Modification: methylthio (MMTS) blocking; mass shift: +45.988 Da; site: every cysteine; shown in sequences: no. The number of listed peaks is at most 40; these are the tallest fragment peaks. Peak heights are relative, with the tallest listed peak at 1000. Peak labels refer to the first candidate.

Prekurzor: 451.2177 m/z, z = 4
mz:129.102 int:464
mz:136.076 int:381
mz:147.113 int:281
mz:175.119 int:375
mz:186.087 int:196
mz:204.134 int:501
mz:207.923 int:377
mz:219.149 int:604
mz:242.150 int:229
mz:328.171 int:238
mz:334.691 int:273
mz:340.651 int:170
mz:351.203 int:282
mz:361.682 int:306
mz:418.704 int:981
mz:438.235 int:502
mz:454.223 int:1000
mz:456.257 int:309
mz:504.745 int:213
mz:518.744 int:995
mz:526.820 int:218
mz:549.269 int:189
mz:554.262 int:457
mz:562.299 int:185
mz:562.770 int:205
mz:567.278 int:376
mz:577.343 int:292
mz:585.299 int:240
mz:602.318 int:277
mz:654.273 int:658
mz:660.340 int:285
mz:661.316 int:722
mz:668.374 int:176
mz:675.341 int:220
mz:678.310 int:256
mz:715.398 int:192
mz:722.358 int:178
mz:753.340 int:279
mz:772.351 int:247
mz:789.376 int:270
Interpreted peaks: y1 +K = 147.113, y2 +G = 204.134, y3 +F = 351.203, y4 +S = 438.235, y5 +E = 567.278, b4 = 456.257, b5 +E = 585.299, b6 +H = 722.358, b6(2+) = 361.682, b7(2+) +N = 418.704, b8(2+) +A = 454.223, b9(2+) +E = 518.744, b10(2+) +A = 554.262, y1-H2O = 129.102, y5-H2O = 549.269, y6-NH3 = 678.310, NA internal = 186.087
Peptide: RAIDEHNAEAQESFGK
Match probability: 99%
PTMs: none
Molecular formula: C75H116N24O28
Monoisotopic mass: 1800.8391 Da
Share of listed intensity explained: 51%
Backbone bonds with an ion: 12 of 15
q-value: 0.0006

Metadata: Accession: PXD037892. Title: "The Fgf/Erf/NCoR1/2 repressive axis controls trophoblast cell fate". The analysed material came from Mus musculus. Protease for the digest: trypsin. These are HCD spectra.